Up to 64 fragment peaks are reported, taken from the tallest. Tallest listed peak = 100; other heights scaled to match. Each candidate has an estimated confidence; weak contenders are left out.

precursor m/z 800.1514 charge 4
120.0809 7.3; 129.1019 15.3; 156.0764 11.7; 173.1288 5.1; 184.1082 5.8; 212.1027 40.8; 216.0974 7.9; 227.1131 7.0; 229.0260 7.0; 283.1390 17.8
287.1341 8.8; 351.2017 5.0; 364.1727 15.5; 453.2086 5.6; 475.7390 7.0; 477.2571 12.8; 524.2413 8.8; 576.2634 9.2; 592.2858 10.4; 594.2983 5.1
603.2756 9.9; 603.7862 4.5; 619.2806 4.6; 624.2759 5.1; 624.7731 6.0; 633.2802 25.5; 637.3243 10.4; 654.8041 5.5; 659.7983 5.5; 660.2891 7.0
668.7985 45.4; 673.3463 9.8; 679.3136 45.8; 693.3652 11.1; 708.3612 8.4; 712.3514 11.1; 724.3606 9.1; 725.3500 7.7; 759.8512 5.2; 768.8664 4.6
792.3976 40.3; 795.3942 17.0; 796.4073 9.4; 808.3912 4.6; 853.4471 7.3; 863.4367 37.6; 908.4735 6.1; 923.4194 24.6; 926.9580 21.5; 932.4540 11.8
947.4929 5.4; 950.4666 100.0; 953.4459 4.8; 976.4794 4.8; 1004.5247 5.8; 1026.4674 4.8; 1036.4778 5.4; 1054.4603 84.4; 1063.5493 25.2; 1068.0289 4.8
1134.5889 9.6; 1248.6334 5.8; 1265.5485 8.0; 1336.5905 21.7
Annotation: 156.0764 [y1], 227.1131 [y2], 364.1727 [y3], 477.2571 [y4], 592.2858 [y5], 679.3136 [y6], 792.3976 [y7], 863.4367 [y8], 950.4666 [y9], 475.7390 [y9++], 1063.5493 [y10], 1134.5889 [y11], 1248.6334 [y12], 673.3463 [y13++], 129.1019 [b2++], 853.4471 [b16++], 926.9580 [b17++], 1068.0289 [b20++], 712.3514 [b20+++], 932.4540 [y9-H2O], 184.1082 [internal PN-CO], 212.1027 [internal PN], 216.0974 [internal TN], 283.1390 [internal PNA], 287.1341 [internal TNA], 453.2086 [internal SDLH]
Possible sequences: {"KKVADALTNAVAH[Carbamidomethyl]VDDM[Oxidation]PNALSALSDLHAH": 0.25, "KK[Carbamidomethyl]VADALTNAVAHVDDM[Oxidation]PNALSALSDLHAH": 0.10, "KKVADALTNAVAHVD[Carbamidomethyl]DM[Oxidation]PNALSALSDLHAH": 0.10, "KKVADALTNAVAHVDD[Carbamidomethyl]M[Oxidation]PNALSALSDLHAH": 0.10}
The fragments leave the site open.
Precursor neutral mass: 3196.576 Da

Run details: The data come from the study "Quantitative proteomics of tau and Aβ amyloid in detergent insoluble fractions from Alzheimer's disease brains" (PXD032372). The sample under study is from Homo sapiens. Conditions of this sample: material: frontal cortex; clinical group: Alzheimer's disease. Digestion: Lys-N. Data were collected with HCD fragmentation on Orbitrap Eclipse.